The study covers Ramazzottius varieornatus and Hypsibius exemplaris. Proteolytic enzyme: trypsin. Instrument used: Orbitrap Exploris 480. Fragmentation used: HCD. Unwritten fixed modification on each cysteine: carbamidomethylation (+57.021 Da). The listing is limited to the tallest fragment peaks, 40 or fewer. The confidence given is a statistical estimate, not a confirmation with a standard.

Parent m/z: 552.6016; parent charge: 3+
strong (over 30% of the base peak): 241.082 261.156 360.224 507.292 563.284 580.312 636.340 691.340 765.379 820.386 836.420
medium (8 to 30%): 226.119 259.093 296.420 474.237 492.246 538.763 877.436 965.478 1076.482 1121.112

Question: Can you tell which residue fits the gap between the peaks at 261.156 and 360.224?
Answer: The observed gap, 99.068, agrees with the residue mass of valine (V), 99.068.

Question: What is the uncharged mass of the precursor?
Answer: The value is 1654.783 Da, the product of (m/z − 1.00728) and 3.

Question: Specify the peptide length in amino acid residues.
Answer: Length: 14 residues.

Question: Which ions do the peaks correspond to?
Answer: 241.082 -> internal EE-18, 259.093 -> internal EE, 261.156 -> y(2), 360.224 -> y(3), 474.237 -> b(4)-18, 492.246 -> b(4), 507.292 -> y(4), 563.284 -> b(5), 636.340 -> y(5), 691.340 -> b(6), 765.379 -> y(6), 820.386 -> b(7), 836.420 -> y(7), 1076.482 -> y(9)-17

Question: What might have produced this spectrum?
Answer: KFDTAQEAEEFVNK - confident, 99%

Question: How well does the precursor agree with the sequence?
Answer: -0.5 ppm, based on a calculated m/z of 552.6019.

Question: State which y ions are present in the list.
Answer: y2, y3, y4, y5, y6 and y7.